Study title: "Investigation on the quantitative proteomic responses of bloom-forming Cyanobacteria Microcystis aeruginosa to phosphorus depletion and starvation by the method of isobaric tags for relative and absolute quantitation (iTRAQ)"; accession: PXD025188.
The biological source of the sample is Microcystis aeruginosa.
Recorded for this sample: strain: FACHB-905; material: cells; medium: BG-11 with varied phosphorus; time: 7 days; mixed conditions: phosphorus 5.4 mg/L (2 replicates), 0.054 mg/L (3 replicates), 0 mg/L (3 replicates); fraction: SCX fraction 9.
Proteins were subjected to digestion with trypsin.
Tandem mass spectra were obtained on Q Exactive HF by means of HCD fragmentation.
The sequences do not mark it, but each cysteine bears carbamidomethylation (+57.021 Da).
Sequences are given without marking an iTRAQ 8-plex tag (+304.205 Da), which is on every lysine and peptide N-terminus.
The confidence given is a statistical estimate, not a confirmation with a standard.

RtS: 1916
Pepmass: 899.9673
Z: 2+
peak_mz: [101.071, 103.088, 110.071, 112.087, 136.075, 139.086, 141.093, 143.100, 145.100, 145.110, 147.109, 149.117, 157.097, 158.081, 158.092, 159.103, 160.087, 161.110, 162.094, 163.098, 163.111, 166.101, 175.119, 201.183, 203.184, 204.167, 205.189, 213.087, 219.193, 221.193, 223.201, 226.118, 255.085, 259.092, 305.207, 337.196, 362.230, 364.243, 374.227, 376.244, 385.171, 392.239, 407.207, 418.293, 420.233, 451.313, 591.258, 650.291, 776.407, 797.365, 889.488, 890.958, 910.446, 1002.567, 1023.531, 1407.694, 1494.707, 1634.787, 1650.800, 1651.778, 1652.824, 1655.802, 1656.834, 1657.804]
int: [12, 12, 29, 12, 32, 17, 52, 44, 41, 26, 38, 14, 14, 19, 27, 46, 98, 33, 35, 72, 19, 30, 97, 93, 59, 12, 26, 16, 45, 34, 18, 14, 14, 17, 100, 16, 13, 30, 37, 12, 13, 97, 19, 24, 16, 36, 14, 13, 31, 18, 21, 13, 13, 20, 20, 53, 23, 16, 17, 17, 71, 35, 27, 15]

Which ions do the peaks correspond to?
y_1 +R (175.119) | y_3 +TM (407.207) | y_6 +GGE (650.291) | y_7 +F (797.365) | y_8 +I (910.446) | y_9 +I (1023.531) | y_13 (1407.694) | b_1 +S (392.239) | b_5 (776.407) | b_6 +I (889.488) | b_7 +I (1002.567) | y_1-NH3 (158.092) | a_1 (364.243) | precursor-H2O^2+ (890.958) | PTGE internal (385.171) | Imm-R-NH3 (112.087)

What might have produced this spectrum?
SPTGEIIFGGETMR
Certainty: near certain

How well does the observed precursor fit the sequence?
The calculated m/z comes out at 899.9692, for an error of -2.1 ppm.